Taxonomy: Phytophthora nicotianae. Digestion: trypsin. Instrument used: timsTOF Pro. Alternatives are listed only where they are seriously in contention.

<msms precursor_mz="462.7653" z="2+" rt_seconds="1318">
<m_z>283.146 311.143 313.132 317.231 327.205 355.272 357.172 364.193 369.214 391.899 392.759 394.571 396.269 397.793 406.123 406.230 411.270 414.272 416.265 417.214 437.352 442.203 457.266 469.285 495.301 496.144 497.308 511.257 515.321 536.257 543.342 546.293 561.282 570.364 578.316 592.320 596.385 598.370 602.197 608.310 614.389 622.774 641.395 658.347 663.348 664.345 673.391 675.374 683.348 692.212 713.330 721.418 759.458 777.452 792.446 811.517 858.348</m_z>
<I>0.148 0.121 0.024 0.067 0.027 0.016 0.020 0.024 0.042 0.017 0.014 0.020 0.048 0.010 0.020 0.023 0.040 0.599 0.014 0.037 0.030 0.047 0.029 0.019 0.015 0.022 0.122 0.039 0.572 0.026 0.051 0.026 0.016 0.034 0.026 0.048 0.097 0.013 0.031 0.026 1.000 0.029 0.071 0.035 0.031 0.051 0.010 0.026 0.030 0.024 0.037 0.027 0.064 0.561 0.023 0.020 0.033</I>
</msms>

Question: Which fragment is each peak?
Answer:
| m/z | ion |
|---|---|
| 283.15 | a2+ |
| 311.14 | b2+ |
| 369.21 | internal-TPIG |
| 414.27 | y4+ |
| 497.31 | y5-H2O+ |
| 511.26 | b4+ |
| 515.32 | y5+ |
| 608.31 | b5+ |
| 614.39 | y6+ |
| 777.45 | y7+ |

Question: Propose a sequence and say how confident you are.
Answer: FYVTPIGK
Estimated probability: 0.99

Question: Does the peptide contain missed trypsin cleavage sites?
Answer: No missed sites.

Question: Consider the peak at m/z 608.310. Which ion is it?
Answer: The peak at m/z 608.310 is assigned to b5+, which represents the first 5 residues (FYVTP), charge 1+.

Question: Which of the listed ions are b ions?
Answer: b2, b4 and b5.

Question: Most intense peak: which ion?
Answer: The ion observed at m/z 614.389 is y6+. It represents the last 6 residues (VTPIGK), charge 1+.